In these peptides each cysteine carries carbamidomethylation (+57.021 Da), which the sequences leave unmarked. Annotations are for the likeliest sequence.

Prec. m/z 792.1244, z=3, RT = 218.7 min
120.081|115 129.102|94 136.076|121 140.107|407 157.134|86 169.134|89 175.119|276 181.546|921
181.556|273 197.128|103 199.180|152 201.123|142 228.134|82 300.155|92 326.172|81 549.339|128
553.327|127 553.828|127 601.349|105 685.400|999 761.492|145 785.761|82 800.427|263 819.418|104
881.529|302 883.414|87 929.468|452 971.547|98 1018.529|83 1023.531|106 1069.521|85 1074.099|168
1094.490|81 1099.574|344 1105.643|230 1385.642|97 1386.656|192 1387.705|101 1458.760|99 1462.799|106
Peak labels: {"y1 +R": 175.119, "y6": 685.400, "y7 +D": 800.427, "y8 +E": 929.468, "y10 +GL": 1099.574, "y12 +CK": 1387.705, "a2": 199.180, "GLE internal": 300.155, "PPLLQ internal": 549.339}
Ranked matches: {"LLPPLLQIVCKGLEDPSQVVR": "90%"}
Modifications: only the fixed ones; Calculated mass: 2373.3454 Da; Error: +2.5 ppm; Matched intensity: 36%; Backbone bonds with an ion: 6 of 20; Residues the ladder does not order: L1-V9, C10-K11, G12-L13, P16-V20

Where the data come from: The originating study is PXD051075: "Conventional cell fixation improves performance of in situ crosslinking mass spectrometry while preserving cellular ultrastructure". Species in the dataset: Escherichia coli and Homo sapiens. Sample details: strain: A549; material: cells; treatment: 4% formaldehyde fixation; dose: 1 mM labeling reagent; time: 30 min labeling; medium: Ham's F-12K with 10% FBS. Proteolysis was carried out with trypsin. Fragmentation was carried out by HCD, with Orbitrap Eclipse as the instrument.